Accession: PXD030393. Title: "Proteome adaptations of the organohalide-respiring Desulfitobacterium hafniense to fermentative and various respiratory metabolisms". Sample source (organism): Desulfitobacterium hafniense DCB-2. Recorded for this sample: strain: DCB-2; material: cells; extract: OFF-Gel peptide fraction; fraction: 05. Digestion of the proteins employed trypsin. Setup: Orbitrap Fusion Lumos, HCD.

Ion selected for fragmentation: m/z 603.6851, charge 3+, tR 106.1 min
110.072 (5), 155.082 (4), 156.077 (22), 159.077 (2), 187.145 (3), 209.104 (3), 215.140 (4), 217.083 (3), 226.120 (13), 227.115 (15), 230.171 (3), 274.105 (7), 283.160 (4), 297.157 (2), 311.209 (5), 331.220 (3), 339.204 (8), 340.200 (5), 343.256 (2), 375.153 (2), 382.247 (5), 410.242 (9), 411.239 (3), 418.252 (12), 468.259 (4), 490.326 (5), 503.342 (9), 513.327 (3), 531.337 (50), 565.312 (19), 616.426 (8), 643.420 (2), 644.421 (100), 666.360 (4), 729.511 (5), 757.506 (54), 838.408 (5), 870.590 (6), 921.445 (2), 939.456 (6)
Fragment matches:
156.077,y1
227.115,y2
340.200,y3
411.239,y4
468.259,y5
565.312,y6
283.160,y6^2
666.360,y7
838.408,y9
939.456,y10
331.220,b1
418.252,b2
531.337,b3
644.421,b4
757.506,b5
870.590,b6
209.104,y2-18
921.445,y10-18
513.327,b3-18
503.342,a3
616.426,a4
729.511,a5
155.082,PG internal
159.077,TG internal
187.145,IT-28 internal
215.140,IT internal
217.083,DT internal
226.120,PGA internal
274.105,TGD internal
339.204,PGAL internal
375.153,TGDT internal
410.242,PGALA internal
110.072,imm. H
230.171,whole tag
ID: [TMT6plex]-TSLLIITGDTPGALAH (99%)
Elemental formula: C78[13C]4H138N19[15N]O25; Error: +4.9 ppm; Bonds covered: 14 of 15; Protein: Prephenate dehydratase (pheA, B8G013)